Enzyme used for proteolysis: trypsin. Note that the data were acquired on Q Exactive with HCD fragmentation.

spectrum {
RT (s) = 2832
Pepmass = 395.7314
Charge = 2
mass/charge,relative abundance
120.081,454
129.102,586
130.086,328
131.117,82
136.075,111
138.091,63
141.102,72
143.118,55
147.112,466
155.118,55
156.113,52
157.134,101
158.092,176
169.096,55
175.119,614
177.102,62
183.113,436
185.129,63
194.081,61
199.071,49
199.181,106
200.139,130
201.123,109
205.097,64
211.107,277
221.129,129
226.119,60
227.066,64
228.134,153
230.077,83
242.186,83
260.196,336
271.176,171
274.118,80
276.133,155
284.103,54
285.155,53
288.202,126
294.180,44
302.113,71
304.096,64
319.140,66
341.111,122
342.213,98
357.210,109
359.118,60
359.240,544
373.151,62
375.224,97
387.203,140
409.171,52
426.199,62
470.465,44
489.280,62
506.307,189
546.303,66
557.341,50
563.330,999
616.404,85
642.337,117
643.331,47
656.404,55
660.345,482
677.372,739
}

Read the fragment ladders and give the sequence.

The precursor m/z of 395.7314 at charge 2+ translates to a neutral mass of 789.448 Da.

Take water plus a proton (19.018) as the start and read the y series from the C-terminus:
y1 175.119: +156.101 = R
y2 288.202: +113.083 = L/I
y3 359.240: +71.038 = A
y4 506.307: +147.067 = F
y5 563.330: +57.023 = G
y6 677.372: +114.042 = N
MH+ minus the last y ion: 113.08 = L/I

Stepping through the b ions from the N-terminus, beginning from a proton (1.007):
b2 228.134: +227.127 = a gap that may be A + R, or L/I + N, or Q + V (this step gives no order)
b3 285.155: +57.021 = G

The match is LNGFALR (calculated mass 789.450 Da). The steps do not tell L from I, so the letters chosen there are not shown by the ladders.

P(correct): 99%
Interpreted peaks: y5 = 563.330, y6 = 677.372, y1 = 175.119, y3 = 359.240, y6-NH3 = 660.345, imm F = 120.081, b2-NH3 = 211.107, y4 = 506.307, y1-NH3 = 158.092, y2-NH3 = 271.176, GFA internal = 276.133, b2 = 228.134, a2 = 200.139, y2 = 288.202, AL-CO internal = 157.134, y3-NH3 = 342.213, NGF internal = 319.140, y5-NH3 = 546.303, GF internal = 205.097, AL internal = 185.129, y4-NH3 = 489.280, GF-CO internal = 177.102, b3 = 285.155